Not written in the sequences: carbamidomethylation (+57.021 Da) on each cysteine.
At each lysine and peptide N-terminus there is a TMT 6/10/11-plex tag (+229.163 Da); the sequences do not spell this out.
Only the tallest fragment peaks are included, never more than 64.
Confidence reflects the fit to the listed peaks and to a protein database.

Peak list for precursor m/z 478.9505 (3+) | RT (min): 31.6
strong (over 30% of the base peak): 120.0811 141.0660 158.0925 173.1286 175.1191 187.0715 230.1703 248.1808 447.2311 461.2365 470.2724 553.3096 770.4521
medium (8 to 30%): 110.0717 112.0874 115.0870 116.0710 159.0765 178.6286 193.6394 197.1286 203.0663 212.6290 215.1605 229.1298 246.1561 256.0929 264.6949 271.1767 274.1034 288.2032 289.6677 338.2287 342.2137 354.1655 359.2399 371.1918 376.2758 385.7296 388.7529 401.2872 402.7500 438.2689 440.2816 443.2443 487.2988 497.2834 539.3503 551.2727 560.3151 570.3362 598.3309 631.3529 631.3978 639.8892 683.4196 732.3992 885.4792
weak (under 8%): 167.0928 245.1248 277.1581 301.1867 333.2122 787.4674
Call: RAVFTALGQSR
Confidence in the match: 99%
Competing matches: none
Mods: only the fixed ones
Formula: C60[13C]4H108N19[15N]O17
Calculated monoisotopic mass: 1433.8306 Da
Share of listed intensity explained: 29%
Cleavages seen: 6 of 10
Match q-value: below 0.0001
Measured neutral mass: 1433.830 Da
Order taken from the database: A2-F4, G8-S10
Marked peaks:
y1	175.1191
y4	447.2311
y5	560.3151
y6	631.3529
y7	732.3992
b1²⁺	193.6394
b5²⁺	402.7500
b6²⁺	438.2689
y1-NH3	158.0925
y2-NH3	245.1248
b2-NH3	440.2816
b3-NH3	539.3503
b5-NH3	787.4674
immonium R-NH3	112.0874
immonium F	120.0811
intact tag	230.1703

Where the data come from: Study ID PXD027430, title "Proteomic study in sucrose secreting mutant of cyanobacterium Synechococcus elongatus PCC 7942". Organism: Synechococcus elongatus PCC 7942 = FACHB-805. Proteins were digested with trypsin. Acquisition was done on Q Exactive HF.